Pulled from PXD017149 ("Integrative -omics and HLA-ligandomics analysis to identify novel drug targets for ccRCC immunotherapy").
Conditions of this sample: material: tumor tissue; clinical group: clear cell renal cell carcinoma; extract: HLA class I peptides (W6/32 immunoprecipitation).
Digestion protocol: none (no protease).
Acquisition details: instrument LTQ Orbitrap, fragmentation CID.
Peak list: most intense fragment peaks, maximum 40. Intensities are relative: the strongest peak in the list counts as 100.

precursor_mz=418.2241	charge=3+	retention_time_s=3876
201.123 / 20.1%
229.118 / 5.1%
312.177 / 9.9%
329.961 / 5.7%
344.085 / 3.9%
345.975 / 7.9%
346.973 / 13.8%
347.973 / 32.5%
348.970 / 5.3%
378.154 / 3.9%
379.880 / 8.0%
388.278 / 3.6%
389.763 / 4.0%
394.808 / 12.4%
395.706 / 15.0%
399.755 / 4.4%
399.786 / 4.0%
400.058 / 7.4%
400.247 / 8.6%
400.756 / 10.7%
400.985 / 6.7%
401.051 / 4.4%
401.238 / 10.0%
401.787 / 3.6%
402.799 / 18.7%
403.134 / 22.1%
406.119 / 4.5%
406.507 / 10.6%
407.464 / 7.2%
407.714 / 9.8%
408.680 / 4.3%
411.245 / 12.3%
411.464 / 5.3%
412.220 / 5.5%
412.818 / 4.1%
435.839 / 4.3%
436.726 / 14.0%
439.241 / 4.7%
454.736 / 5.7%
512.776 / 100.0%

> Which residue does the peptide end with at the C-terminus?
R = arginine.

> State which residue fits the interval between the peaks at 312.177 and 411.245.
Here the gap is 99.068, a match for valine (V) with its residue mass of 99.068.

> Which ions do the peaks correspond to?
312.177  y2 +HR
411.245  y3 +V
439.241  y6^2+ +RYF
512.776  y7^2+ +F
379.880  y8^3+ +L
229.118  b2 +DL
201.123  a2
412.220  precursor-H2O^3+

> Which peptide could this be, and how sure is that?
DLFRYFVHR
How sure: secure, 99%